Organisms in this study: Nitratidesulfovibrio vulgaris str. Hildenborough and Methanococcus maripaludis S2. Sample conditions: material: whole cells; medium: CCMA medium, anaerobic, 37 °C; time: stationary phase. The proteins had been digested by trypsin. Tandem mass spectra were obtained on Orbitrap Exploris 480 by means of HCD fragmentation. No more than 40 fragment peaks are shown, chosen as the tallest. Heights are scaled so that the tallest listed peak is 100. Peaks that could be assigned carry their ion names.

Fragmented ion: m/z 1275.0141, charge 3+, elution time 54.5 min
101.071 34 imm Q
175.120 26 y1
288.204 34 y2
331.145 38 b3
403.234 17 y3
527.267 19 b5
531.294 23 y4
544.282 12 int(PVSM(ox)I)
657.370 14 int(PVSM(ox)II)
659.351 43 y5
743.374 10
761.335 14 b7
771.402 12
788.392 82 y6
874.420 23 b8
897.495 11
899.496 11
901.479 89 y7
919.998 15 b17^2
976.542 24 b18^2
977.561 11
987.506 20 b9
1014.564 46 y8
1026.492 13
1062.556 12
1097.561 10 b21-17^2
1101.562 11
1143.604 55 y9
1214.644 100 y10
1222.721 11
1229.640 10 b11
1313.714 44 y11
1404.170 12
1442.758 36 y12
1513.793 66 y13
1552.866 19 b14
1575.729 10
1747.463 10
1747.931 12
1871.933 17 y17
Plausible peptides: {"MAQPVSM(ox)IINKPLITANIGDSVAEVAEILEQQDIR": "confident, 99%"}
Chemical formula: C165H280N44O55S2 | Calculated mass: 3821.9907 Da | Precursor mass error: +7.8 ppm | Explained intensity: 86% | Bond coverage: 22 of 34 | From protein: CBS domain-containing protein (MMP1016, Q6LYH5) | Taxon: Methanococcus maripaludis